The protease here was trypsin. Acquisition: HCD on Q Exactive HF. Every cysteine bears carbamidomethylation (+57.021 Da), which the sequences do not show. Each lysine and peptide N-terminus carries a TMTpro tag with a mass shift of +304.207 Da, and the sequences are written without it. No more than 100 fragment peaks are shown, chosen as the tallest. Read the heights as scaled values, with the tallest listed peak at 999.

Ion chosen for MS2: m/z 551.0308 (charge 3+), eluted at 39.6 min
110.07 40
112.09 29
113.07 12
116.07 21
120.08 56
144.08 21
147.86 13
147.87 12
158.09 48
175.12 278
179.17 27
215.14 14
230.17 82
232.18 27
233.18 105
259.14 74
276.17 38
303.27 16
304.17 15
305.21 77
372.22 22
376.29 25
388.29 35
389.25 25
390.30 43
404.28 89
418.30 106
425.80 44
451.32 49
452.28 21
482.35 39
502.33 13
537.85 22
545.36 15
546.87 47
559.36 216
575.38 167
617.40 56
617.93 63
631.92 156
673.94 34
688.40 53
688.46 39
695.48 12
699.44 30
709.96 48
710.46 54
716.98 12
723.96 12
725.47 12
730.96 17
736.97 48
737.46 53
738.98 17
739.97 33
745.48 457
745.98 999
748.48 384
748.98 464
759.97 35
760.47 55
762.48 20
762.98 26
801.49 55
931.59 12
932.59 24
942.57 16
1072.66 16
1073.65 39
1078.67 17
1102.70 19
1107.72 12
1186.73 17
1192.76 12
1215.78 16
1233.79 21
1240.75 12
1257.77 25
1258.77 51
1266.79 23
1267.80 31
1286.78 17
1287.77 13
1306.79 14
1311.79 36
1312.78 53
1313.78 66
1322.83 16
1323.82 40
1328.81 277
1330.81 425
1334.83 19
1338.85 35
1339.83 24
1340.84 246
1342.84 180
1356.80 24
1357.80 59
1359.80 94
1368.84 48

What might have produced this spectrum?
IKLEGIITR
Posterior probability: 99%
Close rivals: none

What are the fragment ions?
immonium R-17 (112.09); y1-17 (158.09); y1 (175.12); y2-17 (259.14); y2 (276.17); intact tag (305.21); y3-17 (372.22); y3 (389.25); a1 (390.30); b1 (418.30); b2^2 (425.80); b3^2 (482.35); y4 (502.33); b4^2 (546.87); y5 (559.36); b5^2 (575.38); y8^2 (617.40); b6^2 (631.92); y6 (688.40); b7^2 (688.46); b8^2 (738.98); y7 (801.49); y8-18 (1215.78); y8 (1233.79)